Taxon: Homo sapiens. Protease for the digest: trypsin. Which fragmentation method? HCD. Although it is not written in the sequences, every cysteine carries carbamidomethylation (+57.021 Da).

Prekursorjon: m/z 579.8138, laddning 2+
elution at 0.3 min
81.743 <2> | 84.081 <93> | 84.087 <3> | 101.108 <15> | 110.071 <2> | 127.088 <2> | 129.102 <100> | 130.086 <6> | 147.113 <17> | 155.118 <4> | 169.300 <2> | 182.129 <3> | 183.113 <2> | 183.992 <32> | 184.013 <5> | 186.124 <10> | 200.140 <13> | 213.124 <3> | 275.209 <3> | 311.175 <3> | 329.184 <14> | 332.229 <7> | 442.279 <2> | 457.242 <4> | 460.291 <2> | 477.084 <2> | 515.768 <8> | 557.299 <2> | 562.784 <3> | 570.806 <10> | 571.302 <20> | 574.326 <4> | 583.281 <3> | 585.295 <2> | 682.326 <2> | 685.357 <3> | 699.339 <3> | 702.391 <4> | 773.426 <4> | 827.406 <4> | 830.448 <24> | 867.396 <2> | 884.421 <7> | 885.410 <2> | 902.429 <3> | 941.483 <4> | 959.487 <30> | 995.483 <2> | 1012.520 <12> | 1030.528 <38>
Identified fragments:
y1 147.113
y2 275.209
y3 332.229
y4 460.291
y5 574.326
y6 702.391
y7 773.426
y8 830.448
y9 959.487
y10 1030.528
y10^2+ 515.768
b2 200.140
b3 329.184
b5 457.242
b6 585.295
b7 699.339
b8 827.406
b9 884.421
b10 1012.520
y1-H2O 129.102
y1-NH3 130.086
y4-H2O 442.279
y5-NH3 557.299
y6-NH3 685.357
y9-H2O 941.483
b2-H2O 182.129
b2-NH3 183.113
b3-H2O 311.175
b7-NH3 682.326
b9-NH3 867.396
b10-NH3 995.483
a1 101.108
p-H2O^2+ 570.806
p-NH3^2+ 571.302
int. GK 186.124
K-NH3 immonium 84.081
Best candidate: KAEGAQNQGKK
P(correct): 0.99
Elemental formula: C47H83N17O17; Calculated mass: 1157.6153 Da; Error: -1.9 ppm; Matched intensity: 88%; Bond coverage: 10 of 10; From protein: Ribosome-binding protein 1 (RRBP1, Q9P2E9); Protein's organism: Homo sapiens